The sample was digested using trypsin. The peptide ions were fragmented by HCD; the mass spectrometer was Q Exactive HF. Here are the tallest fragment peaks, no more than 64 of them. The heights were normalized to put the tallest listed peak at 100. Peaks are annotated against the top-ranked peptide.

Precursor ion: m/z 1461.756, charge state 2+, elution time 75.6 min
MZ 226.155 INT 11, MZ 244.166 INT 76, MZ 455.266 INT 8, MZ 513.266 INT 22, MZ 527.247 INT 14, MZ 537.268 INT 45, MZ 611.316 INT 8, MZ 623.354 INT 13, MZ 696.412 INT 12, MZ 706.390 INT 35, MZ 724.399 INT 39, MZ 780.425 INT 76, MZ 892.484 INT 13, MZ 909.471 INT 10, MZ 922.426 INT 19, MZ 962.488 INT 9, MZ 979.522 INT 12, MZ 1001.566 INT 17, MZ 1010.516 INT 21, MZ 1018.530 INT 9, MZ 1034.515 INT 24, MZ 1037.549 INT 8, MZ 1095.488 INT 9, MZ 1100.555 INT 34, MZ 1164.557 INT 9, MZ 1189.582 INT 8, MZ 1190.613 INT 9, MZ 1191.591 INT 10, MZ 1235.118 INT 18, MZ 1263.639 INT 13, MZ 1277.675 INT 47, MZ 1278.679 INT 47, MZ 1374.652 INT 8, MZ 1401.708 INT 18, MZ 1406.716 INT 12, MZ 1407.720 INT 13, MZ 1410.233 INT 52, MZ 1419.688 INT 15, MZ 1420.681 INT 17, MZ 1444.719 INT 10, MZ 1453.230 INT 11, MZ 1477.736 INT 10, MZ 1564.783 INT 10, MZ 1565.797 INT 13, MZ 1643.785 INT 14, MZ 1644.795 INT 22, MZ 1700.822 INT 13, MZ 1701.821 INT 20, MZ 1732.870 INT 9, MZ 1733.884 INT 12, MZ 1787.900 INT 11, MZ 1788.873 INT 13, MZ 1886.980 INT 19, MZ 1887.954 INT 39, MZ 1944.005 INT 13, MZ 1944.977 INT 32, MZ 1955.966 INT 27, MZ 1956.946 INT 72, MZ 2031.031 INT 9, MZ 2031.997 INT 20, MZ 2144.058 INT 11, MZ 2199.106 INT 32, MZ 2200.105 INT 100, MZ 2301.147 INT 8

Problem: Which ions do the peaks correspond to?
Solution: y2-H2O (226.155), y2 (244.166), b6 (455.266), y5 (513.266), internal PGLGPD (537.268), b8 (623.354), b9-H2O (706.390), b9 (724.399), y8 (780.425), b11 (892.484), y9 (909.471), b12 (979.522), y10 (1010.516), b13-H2O (1018.530), b15 (1190.613), y13 (1277.675), y13 13C (1278.679), y14 (1406.716), y14 13C (1407.720), parent-NH3++ (1453.230), y15 (1477.736), y16 (1564.783), y16 13C (1565.797), y18 (1732.870), y18 13C (1733.884), y20 (1886.980), y21 (1944.005), y22 (2031.031), y24 (2199.106)

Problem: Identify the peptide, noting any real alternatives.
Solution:
* AGVLGGPATPASGPGPASAEPAVTEPGLGPDPK	almost certain

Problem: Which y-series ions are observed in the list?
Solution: y2, y5, y8, y9, y10, y13, y14, y15, y16, y18, y20, y21, y22 and y24.

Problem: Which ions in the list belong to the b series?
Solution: b6, b8, b9, b11, b12 and b15.